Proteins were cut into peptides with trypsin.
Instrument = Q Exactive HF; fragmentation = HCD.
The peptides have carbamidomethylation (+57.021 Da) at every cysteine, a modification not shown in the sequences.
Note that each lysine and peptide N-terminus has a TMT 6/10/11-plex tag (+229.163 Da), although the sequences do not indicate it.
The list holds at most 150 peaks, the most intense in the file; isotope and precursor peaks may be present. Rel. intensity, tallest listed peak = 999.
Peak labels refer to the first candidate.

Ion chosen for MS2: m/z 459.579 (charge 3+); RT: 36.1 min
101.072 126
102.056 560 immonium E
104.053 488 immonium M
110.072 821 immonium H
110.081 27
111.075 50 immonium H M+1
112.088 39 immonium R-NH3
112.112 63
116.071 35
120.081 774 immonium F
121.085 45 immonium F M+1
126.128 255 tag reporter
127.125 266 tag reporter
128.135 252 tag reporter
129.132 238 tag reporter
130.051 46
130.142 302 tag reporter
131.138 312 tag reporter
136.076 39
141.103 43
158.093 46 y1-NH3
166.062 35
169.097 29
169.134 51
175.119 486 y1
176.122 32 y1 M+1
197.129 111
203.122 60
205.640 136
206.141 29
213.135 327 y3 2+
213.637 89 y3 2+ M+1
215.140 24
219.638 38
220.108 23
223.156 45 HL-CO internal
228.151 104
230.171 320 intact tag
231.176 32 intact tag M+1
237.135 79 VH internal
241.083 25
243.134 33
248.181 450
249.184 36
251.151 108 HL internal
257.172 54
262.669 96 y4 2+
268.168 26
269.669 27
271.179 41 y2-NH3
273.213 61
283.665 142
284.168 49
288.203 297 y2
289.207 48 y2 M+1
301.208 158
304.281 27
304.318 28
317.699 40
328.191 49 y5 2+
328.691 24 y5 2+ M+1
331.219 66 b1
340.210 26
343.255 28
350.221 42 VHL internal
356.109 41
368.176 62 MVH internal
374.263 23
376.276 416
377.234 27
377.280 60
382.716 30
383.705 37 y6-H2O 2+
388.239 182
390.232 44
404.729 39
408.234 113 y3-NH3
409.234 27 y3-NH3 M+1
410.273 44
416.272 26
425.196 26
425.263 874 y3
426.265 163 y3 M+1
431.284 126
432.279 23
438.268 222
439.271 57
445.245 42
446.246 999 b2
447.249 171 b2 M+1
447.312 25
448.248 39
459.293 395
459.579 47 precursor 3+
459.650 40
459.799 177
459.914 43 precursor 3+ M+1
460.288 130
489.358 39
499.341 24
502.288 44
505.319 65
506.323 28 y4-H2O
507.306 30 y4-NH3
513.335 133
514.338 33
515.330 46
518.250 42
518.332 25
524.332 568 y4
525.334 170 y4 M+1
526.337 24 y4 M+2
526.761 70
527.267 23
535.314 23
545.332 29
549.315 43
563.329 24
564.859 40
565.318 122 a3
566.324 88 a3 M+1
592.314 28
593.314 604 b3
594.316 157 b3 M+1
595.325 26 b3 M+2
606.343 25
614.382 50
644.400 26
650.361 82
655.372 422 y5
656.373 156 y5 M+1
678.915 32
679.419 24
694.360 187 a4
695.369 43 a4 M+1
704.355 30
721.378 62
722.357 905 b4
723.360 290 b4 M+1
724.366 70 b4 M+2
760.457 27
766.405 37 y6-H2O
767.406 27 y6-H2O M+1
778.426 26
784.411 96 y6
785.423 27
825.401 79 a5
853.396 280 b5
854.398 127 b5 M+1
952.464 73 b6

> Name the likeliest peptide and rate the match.
1. TDFEMVHLR (99%)

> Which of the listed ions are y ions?
y1, y2, y3, y4, y5 and y6.

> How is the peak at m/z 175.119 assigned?
m/z 175.119: y1, the last residue (R), charge 1+.

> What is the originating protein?
Rab3 GTPase-activating protein catalytic subunit (rCG_46526, A6IBW4), residues 13 to 21; number of other genes with the same peptide: 1.